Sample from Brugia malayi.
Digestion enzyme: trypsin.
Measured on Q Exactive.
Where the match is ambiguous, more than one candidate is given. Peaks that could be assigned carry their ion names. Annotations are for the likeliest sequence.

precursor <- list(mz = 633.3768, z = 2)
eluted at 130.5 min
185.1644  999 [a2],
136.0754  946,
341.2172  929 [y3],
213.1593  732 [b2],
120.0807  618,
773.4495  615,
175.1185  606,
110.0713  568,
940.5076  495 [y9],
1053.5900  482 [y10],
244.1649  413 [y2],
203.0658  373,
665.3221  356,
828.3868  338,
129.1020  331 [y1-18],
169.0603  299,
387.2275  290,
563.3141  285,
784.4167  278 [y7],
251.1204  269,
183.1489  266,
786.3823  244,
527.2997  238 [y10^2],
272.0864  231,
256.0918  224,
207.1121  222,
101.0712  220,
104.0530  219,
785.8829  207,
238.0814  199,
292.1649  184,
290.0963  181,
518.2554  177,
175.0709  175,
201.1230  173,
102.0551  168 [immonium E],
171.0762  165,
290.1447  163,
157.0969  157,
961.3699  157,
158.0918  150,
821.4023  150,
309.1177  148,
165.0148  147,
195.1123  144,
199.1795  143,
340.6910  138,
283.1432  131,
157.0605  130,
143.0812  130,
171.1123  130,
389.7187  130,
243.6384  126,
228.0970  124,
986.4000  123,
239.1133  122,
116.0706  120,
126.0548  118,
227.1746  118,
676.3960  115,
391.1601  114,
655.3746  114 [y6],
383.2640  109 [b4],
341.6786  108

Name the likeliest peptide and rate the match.
VLLGVEVNTPPK
Confidence: 99%

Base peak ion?
The signal at m/z 185.1644 corresponds to a2, namely the first 2 residues (VL), charge 1+, minus CO.